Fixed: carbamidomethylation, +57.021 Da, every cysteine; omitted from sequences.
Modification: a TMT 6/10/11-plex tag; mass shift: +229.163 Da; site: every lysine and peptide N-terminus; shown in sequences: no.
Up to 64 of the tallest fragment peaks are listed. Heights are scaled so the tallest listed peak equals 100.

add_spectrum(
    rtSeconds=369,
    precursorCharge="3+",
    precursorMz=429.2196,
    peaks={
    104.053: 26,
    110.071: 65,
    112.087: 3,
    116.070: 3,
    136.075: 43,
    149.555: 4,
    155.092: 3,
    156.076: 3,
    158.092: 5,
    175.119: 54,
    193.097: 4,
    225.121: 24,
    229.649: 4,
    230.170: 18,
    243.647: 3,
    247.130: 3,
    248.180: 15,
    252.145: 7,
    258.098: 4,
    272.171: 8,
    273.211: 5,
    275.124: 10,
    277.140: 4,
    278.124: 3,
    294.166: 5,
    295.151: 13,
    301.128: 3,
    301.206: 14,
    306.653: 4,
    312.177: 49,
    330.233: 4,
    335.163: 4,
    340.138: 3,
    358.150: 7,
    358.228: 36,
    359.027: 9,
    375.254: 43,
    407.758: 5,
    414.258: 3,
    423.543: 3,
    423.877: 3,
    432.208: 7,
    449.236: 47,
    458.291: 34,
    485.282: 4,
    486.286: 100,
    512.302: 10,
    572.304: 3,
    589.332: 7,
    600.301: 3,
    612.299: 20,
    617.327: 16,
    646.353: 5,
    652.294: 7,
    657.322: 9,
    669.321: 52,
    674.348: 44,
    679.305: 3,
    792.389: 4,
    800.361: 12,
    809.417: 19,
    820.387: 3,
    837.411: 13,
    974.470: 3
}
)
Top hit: AGQMGYHHR
How sure: 99%
Precursor mass error: +1.6 ppm
Explained intensity: 84%
Bond coverage: 8 of 8
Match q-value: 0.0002
Stretches of unproven order: none
Ions assigned:
104.053: immonium M
110.071: immonium H
112.087: immonium R-NH3
136.075: immonium Y
158.092: y1-NH3
175.119: y1
225.121: y3++
230.170: tag ion
247.130: internal-HH-CO
273.211: a1
275.124: internal-HH
294.166: y2-H2O
295.151: y2-NH3
301.128: internal-YH
301.206: b1
306.653: y4++
312.177: y2
330.233: a2
335.163: y5++
358.150: internal-GYH
358.228: b2
423.543: prec-NH3+++
423.877: prec-NH3+++ 13C
432.208: y3-NH3
449.236: y3
458.291: a3
486.286: b3
589.332: a4
600.301: b4-NH3
612.299: y4
617.327: b4
646.353: a5
652.294: y5-NH3
657.322: b5-NH3
669.321: y5
674.348: b5
800.361: y6
809.417: a6
820.387: b6-NH3
837.411: b6
974.470: b7

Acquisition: The sample is from Thermochaetoides thermophila. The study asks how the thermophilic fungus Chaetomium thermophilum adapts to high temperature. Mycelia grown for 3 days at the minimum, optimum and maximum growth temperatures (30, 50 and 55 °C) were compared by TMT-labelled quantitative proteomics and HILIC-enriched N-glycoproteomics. Recorded for this sample: strain: CGMCC 3.17990; material: mycelium; medium: CCM medium; time: 3 days growth; temperature: 30, 50 and 55 °C mixed in one TMT set; fraction: 14. Digestion: trypsin. Mass spectrometer Q Exactive Plus, fragmentation HCD.